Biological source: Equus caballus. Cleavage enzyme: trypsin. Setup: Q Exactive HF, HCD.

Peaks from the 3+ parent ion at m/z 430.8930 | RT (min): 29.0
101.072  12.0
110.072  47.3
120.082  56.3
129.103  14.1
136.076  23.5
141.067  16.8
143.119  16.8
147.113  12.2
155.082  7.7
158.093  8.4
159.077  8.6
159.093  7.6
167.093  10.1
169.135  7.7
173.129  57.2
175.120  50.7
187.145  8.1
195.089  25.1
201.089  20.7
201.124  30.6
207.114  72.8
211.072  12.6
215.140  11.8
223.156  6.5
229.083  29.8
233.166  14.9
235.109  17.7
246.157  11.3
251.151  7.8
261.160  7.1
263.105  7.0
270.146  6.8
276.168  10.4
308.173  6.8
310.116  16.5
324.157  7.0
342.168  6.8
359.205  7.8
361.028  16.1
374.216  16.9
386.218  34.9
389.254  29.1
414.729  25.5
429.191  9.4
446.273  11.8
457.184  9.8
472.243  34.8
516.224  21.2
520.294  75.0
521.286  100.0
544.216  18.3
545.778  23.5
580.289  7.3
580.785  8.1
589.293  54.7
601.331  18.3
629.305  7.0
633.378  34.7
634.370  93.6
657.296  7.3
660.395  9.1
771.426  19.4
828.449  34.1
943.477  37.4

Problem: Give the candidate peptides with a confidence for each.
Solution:
1. ISFDGHIFQAR	99%

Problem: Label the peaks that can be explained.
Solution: y4 (521.286), y5 (634.370), SF-CO internal (207.114), a2 (173.129), immonium F (120.082), y10(2+) (589.293), y1 (175.120), immonium H (110.072), y8 (943.477), y6(2+) (386.218), y8(2+) (472.243), y7 (828.449), b2 (201.124), y7(2+) (414.729), GH internal (195.089), y9(2+) (545.778), y6 (771.426), SF internal (235.109), y3 (374.216), DGH internal (310.116), IF-CO internal (233.166), immonium Q (101.072), y2 (246.157), GH-CO internal (167.093), FDGH internal (457.184), y1-NH3 (158.093), y10-NH3(2+) (580.785), HI internal (251.151), b6 (657.296), y10-H2O(2+) (580.289), IF internal (261.160), FD internal (263.105), a6 (629.305), GHI internal (308.173), HI-CO internal (223.156)

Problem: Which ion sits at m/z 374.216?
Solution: m/z 374.216, ion y3, the last 3 residues (QAR), charge 1+.

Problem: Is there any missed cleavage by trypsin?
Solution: No missed cleavages.